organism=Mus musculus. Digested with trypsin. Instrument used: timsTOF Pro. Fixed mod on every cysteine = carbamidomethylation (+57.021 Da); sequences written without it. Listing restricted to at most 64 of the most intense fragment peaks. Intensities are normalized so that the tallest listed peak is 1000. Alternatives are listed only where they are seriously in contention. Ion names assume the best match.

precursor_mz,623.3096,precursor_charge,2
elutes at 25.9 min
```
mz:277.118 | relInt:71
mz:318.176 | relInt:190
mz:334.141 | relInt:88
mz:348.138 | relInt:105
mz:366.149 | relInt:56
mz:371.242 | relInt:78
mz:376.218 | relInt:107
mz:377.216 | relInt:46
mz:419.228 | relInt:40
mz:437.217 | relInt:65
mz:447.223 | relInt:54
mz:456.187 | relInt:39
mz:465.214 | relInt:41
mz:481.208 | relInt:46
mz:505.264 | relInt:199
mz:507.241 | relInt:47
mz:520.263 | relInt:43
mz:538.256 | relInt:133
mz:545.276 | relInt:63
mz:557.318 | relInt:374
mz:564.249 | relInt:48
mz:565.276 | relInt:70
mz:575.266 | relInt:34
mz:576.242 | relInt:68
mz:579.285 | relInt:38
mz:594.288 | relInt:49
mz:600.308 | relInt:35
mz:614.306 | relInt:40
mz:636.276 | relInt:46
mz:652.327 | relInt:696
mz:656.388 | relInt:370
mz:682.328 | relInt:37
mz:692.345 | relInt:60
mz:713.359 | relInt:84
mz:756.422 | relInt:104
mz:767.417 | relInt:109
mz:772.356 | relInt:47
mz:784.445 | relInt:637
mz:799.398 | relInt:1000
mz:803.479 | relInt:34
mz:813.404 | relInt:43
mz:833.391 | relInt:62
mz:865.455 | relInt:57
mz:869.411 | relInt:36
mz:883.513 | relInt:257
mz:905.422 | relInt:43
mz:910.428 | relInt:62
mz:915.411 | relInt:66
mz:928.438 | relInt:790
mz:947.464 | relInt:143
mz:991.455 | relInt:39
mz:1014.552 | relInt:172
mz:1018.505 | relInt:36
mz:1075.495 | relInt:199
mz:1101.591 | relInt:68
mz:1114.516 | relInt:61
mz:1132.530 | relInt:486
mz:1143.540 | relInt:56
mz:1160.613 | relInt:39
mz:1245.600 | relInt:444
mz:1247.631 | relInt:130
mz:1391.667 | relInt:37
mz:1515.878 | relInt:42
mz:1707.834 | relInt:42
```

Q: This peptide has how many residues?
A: Residues: 11.

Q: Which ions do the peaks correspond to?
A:
- int FE, 277.118
- b3+, 318.176
- int GFE, 334.141
- y4+, 376.218
- a4+, 419.228
- b4+, 447.223
- int GFEF, 481.208
- y5+, 505.264
- y9++, 538.256
- b5+, 594.288
- precursor-H2O++, 614.306
- y6+, 652.327
- y7+, 799.398
- y8-H2O+, 910.428
- y8+, 928.438
- y9+, 1075.495
- y10-H2O+, 1114.516
- y10+, 1132.530

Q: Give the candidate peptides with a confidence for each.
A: LGFEFFEASAK (very strong, 99%)

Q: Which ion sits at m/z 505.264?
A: mz=505.264; ion=y5+; description=the last 5 residues (EASAK), charge 1+

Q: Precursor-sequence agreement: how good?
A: The calculated m/z comes out at 623.3111, for an error of -2.5 ppm.

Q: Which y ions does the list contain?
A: y4, y5, y6, y7, y8, y9 and y10.

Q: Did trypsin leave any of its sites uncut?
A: Missed cleavages: none.